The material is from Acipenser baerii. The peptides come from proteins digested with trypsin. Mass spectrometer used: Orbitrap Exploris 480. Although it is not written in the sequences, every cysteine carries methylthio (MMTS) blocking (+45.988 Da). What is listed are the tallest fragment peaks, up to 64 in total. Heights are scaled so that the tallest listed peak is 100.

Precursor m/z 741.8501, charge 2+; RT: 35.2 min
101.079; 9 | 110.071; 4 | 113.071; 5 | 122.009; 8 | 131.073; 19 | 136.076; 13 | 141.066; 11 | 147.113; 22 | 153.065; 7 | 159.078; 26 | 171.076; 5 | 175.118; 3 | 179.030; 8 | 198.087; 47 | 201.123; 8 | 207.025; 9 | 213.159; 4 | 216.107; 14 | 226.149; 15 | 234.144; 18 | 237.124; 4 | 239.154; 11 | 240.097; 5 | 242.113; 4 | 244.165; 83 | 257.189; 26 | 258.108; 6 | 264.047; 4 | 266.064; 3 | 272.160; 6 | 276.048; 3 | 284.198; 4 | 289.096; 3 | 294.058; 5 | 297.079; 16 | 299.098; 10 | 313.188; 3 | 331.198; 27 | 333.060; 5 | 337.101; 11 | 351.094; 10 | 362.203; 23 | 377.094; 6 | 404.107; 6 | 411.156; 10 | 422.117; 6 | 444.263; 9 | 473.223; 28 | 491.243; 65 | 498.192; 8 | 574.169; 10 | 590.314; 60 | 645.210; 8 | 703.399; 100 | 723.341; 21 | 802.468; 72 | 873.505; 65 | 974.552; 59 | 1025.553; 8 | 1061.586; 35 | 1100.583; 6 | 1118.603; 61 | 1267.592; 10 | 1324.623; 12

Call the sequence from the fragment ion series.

Precursor record: m/z 741.8501 | charge 2+ | neutral mass 1481.686 Da.

y ladder as read from the C-terminus, with water plus a proton (19.018) as the base:
y1 147.113: +128.095 = K
y2 234.144: +87.031 = S
y3 362.203: +128.059 = Q
y4 491.243: +129.040 = E
y5 590.314: +99.071 = V
y6 703.399: +113.085 = L/I
y7 802.468: +99.069 = V
y8 873.505: +71.037 = A
y9 974.552: +101.047 = T
y10 1061.586: +87.034 = S
y11 1118.603: +57.017 = G
y12 1267.592: +148.989 = C(+45.99)
y13 1324.623: +57.031 = G
From the last y ion up to MH+: 158.07 = a gap, perhaps A + S, or G + T

b ions in order from the N-terminus, measured from a proton (1.007):
b2 159.078: +158.071 = a gap, perhaps A + S, or G + T
b? 422.117: +263.039 = a gap, perhaps C(+45.99) + N

That gives <gap 158.071>GCGSTAVLVEQSK; these steps do not settle the rest. Any L could be I.

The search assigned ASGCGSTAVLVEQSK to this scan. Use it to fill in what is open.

AS weighs 158.069, for the gap of 158.071.
The whole peptide comes to 1481.685 Da, against 1481.686 measured.

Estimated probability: 99%
Assigned peaks:
141.066 b2-H2O
147.113 y1
159.078 b2
179.030 internal GC-CO
198.087 b3-H2O
207.025 internal GC
213.159 internal VL
234.144 y2
240.097 internal EQ-H2O
258.108 internal EQ
264.047 internal GCG
272.160 internal TAV
276.048 internal SGC-H2O
284.198 internal AVL
294.058 internal SGC
362.203 y3
404.107 b5-H2O
422.117 b5
491.243 y4
590.314 y5
703.399 y6
802.468 y7
873.505 y8
974.552 y9
1061.586 y10
1118.603 y11
1267.592 y12
1324.623 y13